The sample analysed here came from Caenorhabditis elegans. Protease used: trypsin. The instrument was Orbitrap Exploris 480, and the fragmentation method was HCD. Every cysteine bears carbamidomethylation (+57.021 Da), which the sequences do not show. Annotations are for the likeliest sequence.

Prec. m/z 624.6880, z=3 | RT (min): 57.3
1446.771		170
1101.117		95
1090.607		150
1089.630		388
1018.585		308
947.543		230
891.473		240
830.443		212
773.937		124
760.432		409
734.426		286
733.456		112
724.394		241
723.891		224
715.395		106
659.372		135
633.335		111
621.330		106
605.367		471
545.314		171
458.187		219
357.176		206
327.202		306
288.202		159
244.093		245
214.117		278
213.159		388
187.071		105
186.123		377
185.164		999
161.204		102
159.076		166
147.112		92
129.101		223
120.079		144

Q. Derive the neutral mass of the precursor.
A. From (m/z − 1.00728) × 3 we get 1871.042 Da.

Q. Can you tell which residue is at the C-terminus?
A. K, lysine.

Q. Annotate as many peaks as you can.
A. 147.112 is y1; 605.367 is y5; 733.456 is y6; 947.543 is y8; 1018.585 is y9; 1089.630 is y10; 545.314 is y10²⁺; 659.372 is y12²⁺; 1446.771 is y13; 723.891 is y13²⁺; 830.443 is y15²⁺; 213.159 is b2; 327.202 is b3; 129.101 is y1-H2O; 185.164 is a2; 159.076 is internal AD-CO; 186.123 is internal NV-CO; 187.071 is internal AD; 214.117 is internal NV; 357.176 is internal AADV; 458.187 is internal NVED; 120.079 is imm F; 724.394 is y13²⁺ iso1

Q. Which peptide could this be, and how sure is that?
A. VLNVEDIAADVKPFTLK
Est. probability: 99%

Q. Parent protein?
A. CCR4-NOT transcription complex subunit 11 (ntl-11, Q9NA34), residues 525 to 541.

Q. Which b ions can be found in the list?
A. b2 and b3.

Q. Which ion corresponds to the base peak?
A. Peak m/z 185.164 -> a2: the first 2 residues (VL), charge 1+, minus CO.

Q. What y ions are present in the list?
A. y1, y5, y6, y8, y9, y10, y12, y13 and y15.